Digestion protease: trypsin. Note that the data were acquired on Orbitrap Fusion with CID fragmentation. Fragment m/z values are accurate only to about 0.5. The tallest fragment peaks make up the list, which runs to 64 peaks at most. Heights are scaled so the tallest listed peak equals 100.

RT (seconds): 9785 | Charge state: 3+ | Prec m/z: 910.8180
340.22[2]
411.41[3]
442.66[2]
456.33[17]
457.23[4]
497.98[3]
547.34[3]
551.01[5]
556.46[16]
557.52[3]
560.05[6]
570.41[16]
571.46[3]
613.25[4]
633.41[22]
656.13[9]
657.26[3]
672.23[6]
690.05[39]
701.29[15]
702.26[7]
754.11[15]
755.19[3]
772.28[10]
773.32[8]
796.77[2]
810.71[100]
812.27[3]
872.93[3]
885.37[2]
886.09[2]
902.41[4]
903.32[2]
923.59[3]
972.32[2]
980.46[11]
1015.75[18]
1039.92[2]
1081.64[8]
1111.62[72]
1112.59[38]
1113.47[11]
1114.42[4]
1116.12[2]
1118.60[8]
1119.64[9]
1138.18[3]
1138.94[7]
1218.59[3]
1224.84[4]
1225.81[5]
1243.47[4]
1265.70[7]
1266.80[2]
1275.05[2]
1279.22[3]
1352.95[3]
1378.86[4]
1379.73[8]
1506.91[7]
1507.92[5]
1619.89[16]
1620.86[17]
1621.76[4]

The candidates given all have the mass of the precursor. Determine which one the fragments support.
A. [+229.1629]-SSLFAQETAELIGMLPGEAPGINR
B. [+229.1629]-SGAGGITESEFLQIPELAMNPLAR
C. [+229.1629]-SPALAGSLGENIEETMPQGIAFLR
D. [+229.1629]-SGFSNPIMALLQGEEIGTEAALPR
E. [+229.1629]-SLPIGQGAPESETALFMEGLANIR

Option B. b and y ions that find a matching peak: 1 for A, 18 for B, 2 for C, 2 for D and 3 for E.

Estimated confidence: high
Interpreted peaks: 456.33: y4, 457.23: y4 iso1, 556.46: y10^2, 570.41: y5, 571.46: y5 iso1, 633.41: b11^2, 690.05: b12^2, 701.29: y6, 702.26: y6 iso1, 754.11: b13^2, 772.28: y7, 810.71: b14^2, 902.41: b8, 903.32: b8 iso1, 923.59: b16^2, 980.46: b17^2, 1015.75: b18^2, 1111.62: y10, 1112.59: y10 iso1, 1118.60: b10, 1138.18: b20^2, 1224.84: y11, 1265.70: b11, 1266.80: b11 iso1, 1378.86: b12, 1506.91: b13, 1507.92: b13 iso1, 1619.89: b14, 1620.86: b14 iso1